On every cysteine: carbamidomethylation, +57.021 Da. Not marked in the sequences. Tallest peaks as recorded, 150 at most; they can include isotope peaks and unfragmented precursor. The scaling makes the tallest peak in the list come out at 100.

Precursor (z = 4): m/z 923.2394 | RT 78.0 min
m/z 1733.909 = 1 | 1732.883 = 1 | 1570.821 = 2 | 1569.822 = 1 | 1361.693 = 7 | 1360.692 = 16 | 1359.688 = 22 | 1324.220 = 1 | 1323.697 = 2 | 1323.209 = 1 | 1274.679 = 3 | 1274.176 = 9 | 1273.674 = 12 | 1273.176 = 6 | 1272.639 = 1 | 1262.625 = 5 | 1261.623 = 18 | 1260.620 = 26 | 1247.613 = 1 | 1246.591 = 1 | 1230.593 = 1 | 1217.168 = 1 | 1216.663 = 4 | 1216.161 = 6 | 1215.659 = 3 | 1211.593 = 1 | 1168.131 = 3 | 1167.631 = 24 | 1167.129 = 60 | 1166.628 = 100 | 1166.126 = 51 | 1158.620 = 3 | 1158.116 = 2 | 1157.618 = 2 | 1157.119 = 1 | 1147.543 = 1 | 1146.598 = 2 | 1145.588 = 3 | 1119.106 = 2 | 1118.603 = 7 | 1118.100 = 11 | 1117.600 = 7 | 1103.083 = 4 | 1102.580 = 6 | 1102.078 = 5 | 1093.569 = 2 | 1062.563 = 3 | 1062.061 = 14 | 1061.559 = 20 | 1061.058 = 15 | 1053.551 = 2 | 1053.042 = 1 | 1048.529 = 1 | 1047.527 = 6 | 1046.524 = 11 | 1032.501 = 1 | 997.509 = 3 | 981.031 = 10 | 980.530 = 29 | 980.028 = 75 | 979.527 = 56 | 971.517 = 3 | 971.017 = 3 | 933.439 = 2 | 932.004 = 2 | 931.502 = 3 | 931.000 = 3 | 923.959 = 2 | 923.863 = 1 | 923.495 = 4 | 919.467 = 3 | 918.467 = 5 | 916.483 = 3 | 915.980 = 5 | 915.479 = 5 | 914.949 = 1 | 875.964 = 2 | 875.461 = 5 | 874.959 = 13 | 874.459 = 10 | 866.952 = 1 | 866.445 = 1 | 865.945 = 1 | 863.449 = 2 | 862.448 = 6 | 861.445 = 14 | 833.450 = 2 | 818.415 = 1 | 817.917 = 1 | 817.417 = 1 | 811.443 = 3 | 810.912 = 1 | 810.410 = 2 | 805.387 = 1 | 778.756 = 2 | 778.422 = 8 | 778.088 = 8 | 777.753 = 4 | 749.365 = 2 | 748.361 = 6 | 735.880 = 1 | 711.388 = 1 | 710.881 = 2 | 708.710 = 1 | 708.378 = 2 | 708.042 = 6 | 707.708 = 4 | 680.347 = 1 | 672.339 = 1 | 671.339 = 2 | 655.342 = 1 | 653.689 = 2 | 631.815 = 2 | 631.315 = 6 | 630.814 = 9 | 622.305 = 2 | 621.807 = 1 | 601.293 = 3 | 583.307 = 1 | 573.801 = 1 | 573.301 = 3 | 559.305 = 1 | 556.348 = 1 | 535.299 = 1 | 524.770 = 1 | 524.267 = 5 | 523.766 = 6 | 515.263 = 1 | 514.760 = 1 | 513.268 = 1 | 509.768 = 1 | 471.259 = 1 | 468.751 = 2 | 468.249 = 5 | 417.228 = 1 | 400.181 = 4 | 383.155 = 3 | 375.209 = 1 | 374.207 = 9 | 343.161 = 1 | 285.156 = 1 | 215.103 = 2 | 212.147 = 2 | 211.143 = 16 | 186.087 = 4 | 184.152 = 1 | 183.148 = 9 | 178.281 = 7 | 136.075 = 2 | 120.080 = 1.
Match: LTRDDFLGQVDVPLYPLPTENPRLERPYTFK (almost certain)
Mods: none; Formula: C170H261N43O49; Theoretical neutral mass: 3688.9253 Da; Matched intensity: 92%; Backbone bonds with an ion: 16 of 30; From protein: Isoform 4 of E3 ubiquitin-protein ligase NEDD4 (NEDD4, P46934-4); Residues: 97-127; Taxon: Homo sapiens; Neutral mass: 3688.928 Da
Fragment matches: 120.080 (immonium F); 136.075 (immonium Y); 183.148 (int(PL-CO)); 184.152 (int(PL-CO) M+1); 186.087 (int(GQ)); 211.143 (int(PL)); 212.147 (int(PL) M+1); 215.103 (int(VD)); 285.156 (int(GQV)); 343.161 (int(QVD)); 374.207 (int(PLY)); 375.209 (int(PLY) M+1); 400.181 (int(GQVD)); 471.259 (int(PLYP)); 514.760 (b9-H2O 2+); 515.263 (b9-H2O 2+ M+1); 523.766 (b9 2+); 524.267 (b9 2+ M+1); 524.770 (b9 2+ M+2); 573.301 (b10 2+); 573.801 (b10 2+ M+1); 583.307 (y14 3+); 601.293 (b5); 621.807 (b11-H2O 2+); 622.305 (b11-NH3 2+); 630.814 (b11 2+); 631.315 (b11 2+ M+1); 631.815 (b11 2+ M+2); 655.342 (y5); 671.339 (b12-H2O 2+); 680.347 (b12 2+); 707.708 (y17 3+); 708.042 (y17 3+ M+1); 708.378 (y17 3+ M+2); 708.710 (y17 3+ M+3); 710.881 (y11 2+); 711.388 (y11 2+ M+1); 748.361 (b6); 749.365 (b6 M+1); 777.753 (y19 3+); 778.088 (y19 3+ M+1); 778.422 (y19 3+ M+2); 778.756 (y19 3+ M+3); 811.443 (y6); 817.417 (y13-NH3 2+); 817.917 (y13-NH3 2+ M+1); 818.415 (y13-NH3 2+ M+2); 833.450 (a7); 861.445 (b7); 862.448 (b7 M+1); 863.449 (b7 M+2); 865.945 (y14-NH3 2+); 866.445 (y14-NH3 2+ M+1); 866.952 (y14-NH3 2+ M+2); 874.459 (y14 2+); 874.959 (y14 2+ M+1); 875.461 (y14 2+ M+2); 875.964 (y14 2+ M+3); 915.479 (b16 2+); 915.980 (b16 2+ M+1); 916.483 (b16 2+ M+2); 918.467 (b8); 919.467 (b8 M+1); 931.000 (y15 2+); 931.502 (y15 2+ M+1); 932.004 (y15 2+ M+2); 971.017 (y16-NH3 2+); 971.517 (y16-NH3 2+ M+1); 979.527 (y16 2+); 980.028 (y16 2+ M+1); 980.530 (y16 2+ M+2); 981.031 (y16 2+ M+3); 1046.524 (b9); 1047.527 (b9 M+1); 1048.529 (b9 M+2); 1061.058 (y17 2+); 1061.559 (y17 2+ M+1); 1062.061 (y17 2+ M+2); 1062.563 (y17 2+ M+3); 1117.600 (y18 2+); 1118.100 (y18 2+ M+1); 1118.603 (y18 2+ M+2); 1119.106 (y18 2+ M+3); 1145.588 (b10); 1146.598 (b10 M+1); 1157.119 (y19-H2O 2+); 1157.618 (y19-NH3 2+); 1158.116 (y19-NH3 2+ M+1); 1158.620 (y19-NH3 2+ M+2); 1166.126 (y19 2+); 1166.628 (y19 2+ M+1); 1167.129 (y19 2+ M+2); 1167.631 (y19 2+ M+3); 1215.659 (y20 2+); 1216.161 (y20 2+ M+1); 1216.663 (y20 2+ M+2); 1217.168 (y20 2+ M+3); 1260.620 (b11); 1261.623 (b11 M+1); 1262.625 (b11 M+2); 1273.176 (y21 2+); 1273.674 (y21 2+ M+1); 1274.176 (y21 2+ M+2); 1274.679 (y21 2+ M+3); 1359.688 (b12); 1360.692 (b12 M+1); 1361.693 (b12 M+2); 1569.822 (b14); 1570.821 (b14 M+1); 1732.883 (b15)

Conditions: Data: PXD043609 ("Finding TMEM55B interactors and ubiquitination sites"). The biological source of the sample is Homo sapiens. Sample details: strain: U2OS; material: cells; genotype: overexpression of TMEM55B-GFP; extract: GFP immunoprecipitation, gel bands. Enzyme: trypsin. Mass spectrometer Orbitrap Fusion Lumos, fragmentation HCD.